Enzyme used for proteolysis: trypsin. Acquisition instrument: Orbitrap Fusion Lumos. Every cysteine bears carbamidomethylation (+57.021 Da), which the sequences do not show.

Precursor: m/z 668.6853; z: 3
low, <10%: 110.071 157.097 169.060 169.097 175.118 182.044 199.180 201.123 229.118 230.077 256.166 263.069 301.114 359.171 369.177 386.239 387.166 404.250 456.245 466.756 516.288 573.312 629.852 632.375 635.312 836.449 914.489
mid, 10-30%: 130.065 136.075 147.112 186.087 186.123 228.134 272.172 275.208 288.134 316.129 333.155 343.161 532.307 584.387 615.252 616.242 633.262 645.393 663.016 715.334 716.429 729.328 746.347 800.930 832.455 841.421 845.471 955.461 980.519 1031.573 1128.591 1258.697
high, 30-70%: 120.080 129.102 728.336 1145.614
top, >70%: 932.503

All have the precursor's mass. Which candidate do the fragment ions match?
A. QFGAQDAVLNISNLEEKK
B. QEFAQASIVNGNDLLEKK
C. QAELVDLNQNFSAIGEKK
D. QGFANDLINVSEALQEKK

Choose D, QGFANDLINVSEALQEKK. In terms of matched b and y ions, the counts are 6 for A, 3 for B, 4 for C and 21 for D.

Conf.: confident
Assigned peaks:
| m/z | ion |
|---|---|
| 932.503 | y8 |
| 1145.614 | y10 |
| 120.080 | imm(F) |
| 728.336 | b7-H2O |
| 129.102 | y1-H2O |
| 716.429 | y6 |
| 316.129 | b3-NH3 |
| 615.252 | b6-H2O |
| 1031.573 | y9 |
| 845.471 | y7 |
| 955.461 | b9-H2O |
| 633.262 | b6 |
| 343.161 | int(NDL) |
| 645.393 | y5 |
| 186.087 | b2 |
| 841.421 | b8-H2O |
| 746.347 | b7 |
| 275.208 | y2 |
| 1258.697 | y11 |
| 228.134 | int(IN) |
| 1128.591 | y10-NH3 |
| 333.155 | b3 |
| 147.112 | y1 |
| 532.307 | y4 |
| 800.930 | y14(2+) |
| 629.852 | y11(2+) |
| 466.756 | y8(2+) |
| 573.312 | y10(2+) |
| 836.449 | y15(2+) |
| 516.288 | y9(2+) |
| 301.114 | int(AND) |
| 386.239 | y3-H2O |
| 229.118 | int(DL) |
| 169.060 | b2-NH3 |
| 230.077 | int(ND) |
| 201.123 | int(DL-CO) |
| 914.489 | y8-H2O |
| 456.245 | int(NDLI) |
| 404.250 | y3 |
| 387.166 | b4-NH3 |